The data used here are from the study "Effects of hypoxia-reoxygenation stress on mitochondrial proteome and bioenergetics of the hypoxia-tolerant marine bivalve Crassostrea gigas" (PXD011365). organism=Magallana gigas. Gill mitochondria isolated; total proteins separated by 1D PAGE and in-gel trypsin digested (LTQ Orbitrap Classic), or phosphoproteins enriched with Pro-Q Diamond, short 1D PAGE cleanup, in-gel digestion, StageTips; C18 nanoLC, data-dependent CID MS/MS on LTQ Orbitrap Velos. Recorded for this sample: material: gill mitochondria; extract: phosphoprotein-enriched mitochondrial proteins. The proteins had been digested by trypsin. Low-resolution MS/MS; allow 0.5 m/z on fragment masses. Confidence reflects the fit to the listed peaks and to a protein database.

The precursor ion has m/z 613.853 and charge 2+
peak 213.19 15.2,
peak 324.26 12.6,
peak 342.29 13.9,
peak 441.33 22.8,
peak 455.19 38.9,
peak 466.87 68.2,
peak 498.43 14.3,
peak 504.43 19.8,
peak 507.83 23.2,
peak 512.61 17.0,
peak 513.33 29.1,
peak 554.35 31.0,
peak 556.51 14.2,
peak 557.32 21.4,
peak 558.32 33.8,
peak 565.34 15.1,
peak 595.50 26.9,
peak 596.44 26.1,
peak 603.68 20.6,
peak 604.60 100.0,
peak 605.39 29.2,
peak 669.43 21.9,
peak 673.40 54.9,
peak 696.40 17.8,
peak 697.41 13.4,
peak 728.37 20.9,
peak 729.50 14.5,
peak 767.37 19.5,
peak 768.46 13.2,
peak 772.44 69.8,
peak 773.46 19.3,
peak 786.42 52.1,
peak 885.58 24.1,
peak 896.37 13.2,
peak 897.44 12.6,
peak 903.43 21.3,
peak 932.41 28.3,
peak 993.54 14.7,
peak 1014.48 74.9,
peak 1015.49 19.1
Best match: IVEVLDPQVSK
P(correct): 0.99
PTMs: none
Formula: C55H95N13O18
Monoisotopic mass: 1225.6918 Da
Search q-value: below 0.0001
Observed mass: 1225.691 Da
What each peak is:
peak 213.19 15.2 [b2],
peak 324.26 12.6 [b3-18],
peak 342.29 13.9 [b3],
peak 441.33 22.8 [b4],
peak 455.19 38.9 [n/a],
peak 466.87 68.2 [n/a],
peak 498.43 14.3 [n/a],
peak 504.43 19.8 [n/a],
peak 507.83 23.2 [y9^2],
peak 512.61 17.0 [n/a],
peak 513.33 29.1 [n/a],
peak 554.35 31.0 [b5],
peak 556.51 14.2 [n/a],
peak 557.32 21.4 [y10^2],
peak 558.32 33.8 [y5],
peak 565.34 15.1 [n/a],
peak 595.50 26.9 [n/a],
peak 596.44 26.1 [n/a],
peak 603.68 20.6 [n/a],
peak 604.60 100.0 [precursor-18^2],
peak 605.39 29.2 [n/a],
peak 669.43 21.9 [b6],
peak 673.40 54.9 [y6],
peak 696.40 17.8 [n/a],
peak 697.41 13.4 [n/a],
peak 728.37 20.9 [n/a],
peak 729.50 14.5 [n/a],
peak 767.37 19.5 [n/a],
peak 768.46 13.2 [n/a],
peak 772.44 69.8 [n/a],
peak 773.46 19.3 [n/a],
peak 786.42 52.1 [y7],
peak 885.58 24.1 [y8],
peak 896.37 13.2 [n/a],
peak 897.44 12.6 [n/a],
peak 903.43 21.3 [n/a],
peak 932.41 28.3 [n/a],
peak 993.54 14.7 [b9],
peak 1014.48 74.9 [y9],
peak 1015.49 19.1 [y9 isotope]